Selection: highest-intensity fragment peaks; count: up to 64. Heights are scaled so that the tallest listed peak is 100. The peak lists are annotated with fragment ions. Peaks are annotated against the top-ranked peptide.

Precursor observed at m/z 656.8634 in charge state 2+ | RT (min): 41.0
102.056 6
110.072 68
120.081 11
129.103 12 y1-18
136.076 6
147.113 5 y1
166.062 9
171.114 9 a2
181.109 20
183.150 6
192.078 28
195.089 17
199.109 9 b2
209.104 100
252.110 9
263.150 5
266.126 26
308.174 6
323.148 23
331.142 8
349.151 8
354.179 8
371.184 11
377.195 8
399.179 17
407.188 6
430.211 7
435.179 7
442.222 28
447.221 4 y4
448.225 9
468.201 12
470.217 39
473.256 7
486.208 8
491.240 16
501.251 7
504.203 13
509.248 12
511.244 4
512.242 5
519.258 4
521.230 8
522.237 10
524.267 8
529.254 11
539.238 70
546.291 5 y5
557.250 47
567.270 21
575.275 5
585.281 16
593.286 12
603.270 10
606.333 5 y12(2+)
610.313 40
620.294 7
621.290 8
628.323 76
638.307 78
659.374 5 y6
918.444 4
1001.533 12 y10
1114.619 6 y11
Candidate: TPLGN[Deamidated]GIIVDNAK
Chance of being right: 0.80

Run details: Sample origin: Saccharomyces cerevisiae. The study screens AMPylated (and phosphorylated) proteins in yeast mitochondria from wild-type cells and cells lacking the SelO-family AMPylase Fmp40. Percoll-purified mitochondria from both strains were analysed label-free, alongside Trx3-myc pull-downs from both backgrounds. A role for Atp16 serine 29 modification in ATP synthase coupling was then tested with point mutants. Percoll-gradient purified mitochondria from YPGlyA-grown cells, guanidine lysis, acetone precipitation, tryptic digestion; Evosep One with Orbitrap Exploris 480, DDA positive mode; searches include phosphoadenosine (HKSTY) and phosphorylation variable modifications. Recorded for this sample: material: mitochondria; genotype: fmp40 deletion; method: Orbitrap Exploris 480, DDA positive mode. The proteins were cleaved with trypsin. Fragmentation was carried out by HCD.